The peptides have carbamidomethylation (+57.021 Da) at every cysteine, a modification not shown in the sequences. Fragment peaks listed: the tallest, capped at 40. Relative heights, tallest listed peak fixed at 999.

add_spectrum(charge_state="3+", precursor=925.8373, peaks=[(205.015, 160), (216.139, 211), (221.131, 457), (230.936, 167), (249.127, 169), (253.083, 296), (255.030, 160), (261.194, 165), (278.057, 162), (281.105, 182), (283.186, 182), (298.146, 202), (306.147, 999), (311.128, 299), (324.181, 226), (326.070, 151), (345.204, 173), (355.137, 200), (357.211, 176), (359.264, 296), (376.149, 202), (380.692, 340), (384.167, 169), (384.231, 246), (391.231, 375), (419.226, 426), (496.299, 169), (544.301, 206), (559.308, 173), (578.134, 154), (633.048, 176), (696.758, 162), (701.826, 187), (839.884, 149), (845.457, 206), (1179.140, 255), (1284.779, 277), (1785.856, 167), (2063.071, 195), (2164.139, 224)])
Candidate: TFGIPVVVAINRFETDSQAEIEVIK
Est. probability: 0.60
Observed mass: 2774.490 Da
Identified fragments:
m/z 306.147: b3
m/z 221.131: a2
m/z 419.226: b4
m/z 391.231: a4
m/z 359.264: y3
m/z 1179.140: y21(2+)
m/z 357.211: y6-NH3(2+)
m/z 249.127: b2

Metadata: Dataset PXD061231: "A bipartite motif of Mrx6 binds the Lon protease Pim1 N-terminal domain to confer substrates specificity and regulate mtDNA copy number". The origin of the sample is Saccharomyces cerevisiae. Experimental condition: material: mitochondria. The protein sample was treated with trypsin for digestion. Instrument for these spectra: impact II. Note that fragments of known charge are reported as if singly charged.